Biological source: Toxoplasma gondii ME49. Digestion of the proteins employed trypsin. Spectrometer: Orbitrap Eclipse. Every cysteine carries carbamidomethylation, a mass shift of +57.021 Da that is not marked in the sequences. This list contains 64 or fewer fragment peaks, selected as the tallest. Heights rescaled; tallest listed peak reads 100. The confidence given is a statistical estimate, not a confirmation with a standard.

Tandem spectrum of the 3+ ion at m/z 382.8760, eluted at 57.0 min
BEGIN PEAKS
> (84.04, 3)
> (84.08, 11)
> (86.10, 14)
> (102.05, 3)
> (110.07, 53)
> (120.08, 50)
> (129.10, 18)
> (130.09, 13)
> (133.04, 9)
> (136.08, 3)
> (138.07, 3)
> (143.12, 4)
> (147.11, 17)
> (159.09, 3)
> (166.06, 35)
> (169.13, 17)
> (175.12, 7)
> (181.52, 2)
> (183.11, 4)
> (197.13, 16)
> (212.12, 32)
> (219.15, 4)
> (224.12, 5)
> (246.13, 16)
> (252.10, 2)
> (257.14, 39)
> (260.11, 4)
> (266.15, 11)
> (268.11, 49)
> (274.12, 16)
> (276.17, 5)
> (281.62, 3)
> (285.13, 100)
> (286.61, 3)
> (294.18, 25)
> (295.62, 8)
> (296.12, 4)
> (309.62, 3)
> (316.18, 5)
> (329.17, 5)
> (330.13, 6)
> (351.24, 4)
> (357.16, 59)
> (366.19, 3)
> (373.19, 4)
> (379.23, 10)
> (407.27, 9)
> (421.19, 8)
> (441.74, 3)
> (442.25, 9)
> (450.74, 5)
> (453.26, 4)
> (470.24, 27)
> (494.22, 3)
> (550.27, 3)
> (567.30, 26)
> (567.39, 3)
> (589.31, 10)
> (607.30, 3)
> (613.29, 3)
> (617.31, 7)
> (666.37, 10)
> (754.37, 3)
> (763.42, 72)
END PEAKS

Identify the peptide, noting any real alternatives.
VFHPVCLFK
Match probability: 99%

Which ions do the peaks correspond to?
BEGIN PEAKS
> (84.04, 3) none
> (84.08, 11) imm. K-NH3
> (86.10, 14) imm. L/I
> (102.05, 3) none
> (110.07, 53) imm. H
> (120.08, 50) imm. F
> (129.10, 18) y1-H2O+
> (130.09, 13) y1-NH3+
> (133.04, 9) imm. C(cam)
> (136.08, 3) none
> (138.07, 3) none
> (143.12, 4) none
> (147.11, 17) y1+
> (159.09, 3) none
> (166.06, 35) none
> (169.13, 17) none
> (175.12, 7) none
> (181.52, 2) none
> (183.11, 4) none
> (197.13, 16) none
> (212.12, 32) none
> (219.15, 4) a2+
> (224.12, 5) none
> (246.13, 16) none
> (252.10, 2) none
> (257.14, 39) none
> (260.11, 4) none
> (266.15, 11) none
> (268.11, 49) none
> (274.12, 16) none
> (276.17, 5) y2-H2O+
> (281.62, 3) none
> (285.13, 100) none
> (286.61, 3) none
> (294.18, 25) y2+
> (295.62, 8) none
> (296.12, 4) none
> (309.62, 3) none
> (316.18, 5) none
> (329.17, 5) none
> (330.13, 6) none
> (351.24, 4) none
> (357.16, 59) int PVC
> (366.19, 3) b3-H2O+
> (373.19, 4) int VCL
> (379.23, 10) none
> (407.27, 9) y3+
> (421.19, 8) int CLF
> (441.74, 3) none
> (442.25, 9) none
> (450.74, 5) y7++
> (453.26, 4) none
> (470.24, 27) int PVCL
> (494.22, 3) int HPVC
> (550.27, 3) y4-NH3+
> (567.30, 26) y4+
> (567.39, 3) none
> (589.31, 10) none
> (607.30, 3) none
> (613.29, 3) none
> (617.31, 7) int PVCLF
> (666.37, 10) y5+
> (754.37, 3) none
> (763.42, 72) y6+
END PEAKS

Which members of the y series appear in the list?
y1, y2, y3, y4, y5, y6 and y7.